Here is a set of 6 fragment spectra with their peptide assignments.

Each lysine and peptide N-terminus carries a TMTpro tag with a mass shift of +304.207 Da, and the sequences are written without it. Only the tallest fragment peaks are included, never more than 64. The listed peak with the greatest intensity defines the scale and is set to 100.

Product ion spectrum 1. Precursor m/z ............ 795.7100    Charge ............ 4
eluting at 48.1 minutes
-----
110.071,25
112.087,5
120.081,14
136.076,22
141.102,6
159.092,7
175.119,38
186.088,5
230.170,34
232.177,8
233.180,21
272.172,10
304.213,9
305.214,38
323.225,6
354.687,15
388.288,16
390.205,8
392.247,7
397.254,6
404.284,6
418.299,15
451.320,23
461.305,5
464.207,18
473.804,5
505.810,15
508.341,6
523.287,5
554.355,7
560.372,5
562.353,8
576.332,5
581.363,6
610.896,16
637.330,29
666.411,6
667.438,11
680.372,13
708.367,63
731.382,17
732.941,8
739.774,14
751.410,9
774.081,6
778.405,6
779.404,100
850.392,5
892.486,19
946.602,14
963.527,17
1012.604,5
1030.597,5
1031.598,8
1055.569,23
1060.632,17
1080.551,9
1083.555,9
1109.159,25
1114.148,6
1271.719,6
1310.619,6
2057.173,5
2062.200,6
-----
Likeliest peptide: SMGGAAIAPPTSLVEKDKELPR (0.99)
Explained peaks: 112.087 [R-NH3 immonium], 175.119 [y1], 186.088 [int. GGA], 272.172 [y2], 305.214 [cleaved tag], 392.247 [b1], 473.804 [y5++], 523.287 [b2], 637.330 [b4], 680.372 [a5], 708.367 [b5], 739.774 [y14+++], 751.410 [a6], 779.404 [b6], 892.486 [b7], 946.602 [y5], 963.527 [b8], 1060.632 [y13++], 1109.159 [y14++]

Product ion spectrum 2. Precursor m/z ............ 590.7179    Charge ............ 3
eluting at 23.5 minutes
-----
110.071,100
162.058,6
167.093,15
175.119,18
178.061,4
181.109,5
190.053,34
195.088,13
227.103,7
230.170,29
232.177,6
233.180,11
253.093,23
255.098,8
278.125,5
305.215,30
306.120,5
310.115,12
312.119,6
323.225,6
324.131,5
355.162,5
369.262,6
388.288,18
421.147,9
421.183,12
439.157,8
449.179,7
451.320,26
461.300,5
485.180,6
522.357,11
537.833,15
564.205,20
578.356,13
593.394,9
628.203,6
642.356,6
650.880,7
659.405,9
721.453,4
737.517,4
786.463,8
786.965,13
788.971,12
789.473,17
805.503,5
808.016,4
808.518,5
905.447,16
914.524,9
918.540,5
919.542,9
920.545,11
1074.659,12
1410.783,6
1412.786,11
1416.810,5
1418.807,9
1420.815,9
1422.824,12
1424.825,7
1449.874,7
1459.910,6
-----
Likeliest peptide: KIAQQAAK (0.90)
Explained peaks: 305.215 [cleaved tag], 369.262 [b1++], 451.320 [y1], 522.357 [y2], 593.394 [y3], 721.453 [y4], 737.517 [b1], 920.545 [y6]

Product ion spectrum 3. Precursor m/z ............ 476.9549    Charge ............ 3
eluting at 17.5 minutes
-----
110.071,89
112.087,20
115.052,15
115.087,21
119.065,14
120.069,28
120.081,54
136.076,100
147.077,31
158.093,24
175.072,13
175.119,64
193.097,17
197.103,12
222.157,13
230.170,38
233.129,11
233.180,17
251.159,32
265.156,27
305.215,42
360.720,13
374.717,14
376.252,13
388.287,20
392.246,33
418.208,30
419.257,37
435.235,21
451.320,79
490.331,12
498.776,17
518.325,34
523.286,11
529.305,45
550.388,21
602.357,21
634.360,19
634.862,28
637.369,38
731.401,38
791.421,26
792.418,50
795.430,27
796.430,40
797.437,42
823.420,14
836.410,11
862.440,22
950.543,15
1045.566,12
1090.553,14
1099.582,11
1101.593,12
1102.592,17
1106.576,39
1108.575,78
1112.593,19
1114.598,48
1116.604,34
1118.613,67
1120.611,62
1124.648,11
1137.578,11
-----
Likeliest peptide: TRGEMVK (0.90)
Explained peaks: 112.087 [R-NH3 immonium], 305.215 [cleaved tag], 374.717 [b4++], 451.320 [y1], 550.388 [y2], 602.357 [b3-NH3], 731.401 [b4-NH3], 862.440 [b5-NH3]

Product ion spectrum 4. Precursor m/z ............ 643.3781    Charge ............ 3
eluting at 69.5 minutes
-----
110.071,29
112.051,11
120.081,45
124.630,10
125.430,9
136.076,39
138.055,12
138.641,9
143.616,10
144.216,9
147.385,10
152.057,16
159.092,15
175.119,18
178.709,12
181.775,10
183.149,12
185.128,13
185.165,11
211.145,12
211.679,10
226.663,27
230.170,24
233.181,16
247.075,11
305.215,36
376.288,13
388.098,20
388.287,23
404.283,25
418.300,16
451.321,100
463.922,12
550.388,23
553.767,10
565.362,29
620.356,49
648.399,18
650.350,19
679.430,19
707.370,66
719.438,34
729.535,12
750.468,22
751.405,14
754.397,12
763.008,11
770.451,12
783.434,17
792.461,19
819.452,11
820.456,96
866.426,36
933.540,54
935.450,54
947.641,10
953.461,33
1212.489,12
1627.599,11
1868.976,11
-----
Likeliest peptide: VMDGLLVIAM(ox)NK (0.99)
Explained peaks: 305.215 [cleaved tag], 376.288 [a1], 404.283 [b1], 451.321 [y1], 565.362 [y2], 648.399 [y3-CH4SO], 650.350 [b3], 707.370 [b4], 719.438 [y4-CH4SO], 783.434 [y4], 792.461 [a5], 820.456 [b5], 933.540 [b6]

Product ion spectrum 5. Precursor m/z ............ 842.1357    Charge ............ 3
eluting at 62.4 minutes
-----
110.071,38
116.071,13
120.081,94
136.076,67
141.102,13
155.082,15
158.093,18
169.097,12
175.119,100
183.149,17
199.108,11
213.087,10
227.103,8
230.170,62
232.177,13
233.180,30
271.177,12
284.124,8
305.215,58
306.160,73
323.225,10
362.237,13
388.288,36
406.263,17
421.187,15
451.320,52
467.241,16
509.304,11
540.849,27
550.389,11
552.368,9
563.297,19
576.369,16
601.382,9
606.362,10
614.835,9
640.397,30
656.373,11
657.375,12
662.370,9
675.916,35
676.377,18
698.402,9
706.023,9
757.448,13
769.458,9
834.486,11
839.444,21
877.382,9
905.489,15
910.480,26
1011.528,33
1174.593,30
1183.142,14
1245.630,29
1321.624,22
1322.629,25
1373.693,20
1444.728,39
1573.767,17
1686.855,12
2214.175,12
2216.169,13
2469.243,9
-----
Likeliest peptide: TKLEAQAYTAYLSGMLR (0.99)
Explained peaks: 136.076 [Y immonium], 158.093 [y1-NH3], 175.119 [y1], 271.177 [y2-NH3], 305.215 [cleaved tag], 406.263 [b1], 540.849 [b4++], 563.297 [y5], 576.369 [b5++], 640.397 [b6++], 675.916 [b7++], 676.377 [y6], 757.448 [b8++], 834.486 [b10-H2O++], 839.444 [y7], 910.480 [y8], 1011.528 [y9], 1174.593 [y10], 1245.630 [y11], 1373.693 [y12], 1444.728 [y13], 1573.767 [y14], 1686.855 [y15]

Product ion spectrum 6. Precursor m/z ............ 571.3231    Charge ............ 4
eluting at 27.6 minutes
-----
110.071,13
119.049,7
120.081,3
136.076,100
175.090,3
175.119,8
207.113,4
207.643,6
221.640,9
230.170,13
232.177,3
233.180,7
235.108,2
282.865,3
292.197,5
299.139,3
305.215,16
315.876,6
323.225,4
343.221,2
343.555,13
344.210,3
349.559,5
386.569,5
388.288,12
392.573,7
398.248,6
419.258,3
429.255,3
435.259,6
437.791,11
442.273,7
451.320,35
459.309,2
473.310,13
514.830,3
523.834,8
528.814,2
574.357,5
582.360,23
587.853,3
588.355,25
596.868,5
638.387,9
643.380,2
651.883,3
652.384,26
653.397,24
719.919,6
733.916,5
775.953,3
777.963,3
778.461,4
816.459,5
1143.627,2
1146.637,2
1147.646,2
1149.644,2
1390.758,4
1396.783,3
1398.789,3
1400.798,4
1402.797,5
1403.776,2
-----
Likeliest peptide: HKATEQYYAMK (0.99)
Explained peaks: 110.071 [H immonium], 136.076 [Y immonium], 207.113 [int. YA-CO], 221.640 [b1++], 235.108 [int. YA], 292.197 [b2+++], 305.215 [cleaved tag], 315.876 [b3+++], 349.559 [b4+++], 392.573 [b5+++], 435.259 [b6+++], 437.791 [b2++], 442.273 [b1], 451.320 [y1], 473.310 [b3++], 514.830 [b4-H2O++], 523.834 [b4++], 582.360 [y2], 588.355 [b5++], 643.380 [b6-H2O++], 652.384 [b6++], 653.397 [y3], 733.916 [b7++], 816.459 [y4]

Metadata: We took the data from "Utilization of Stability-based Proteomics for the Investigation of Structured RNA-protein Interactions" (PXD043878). The sample was prepared from Homo sapiens. Conditions of this sample: strain: LNCaP; material: nuclear lysate. The digestion used trypsin. The instrument was Orbitrap Exploris 480, and the fragmentation method was HCD.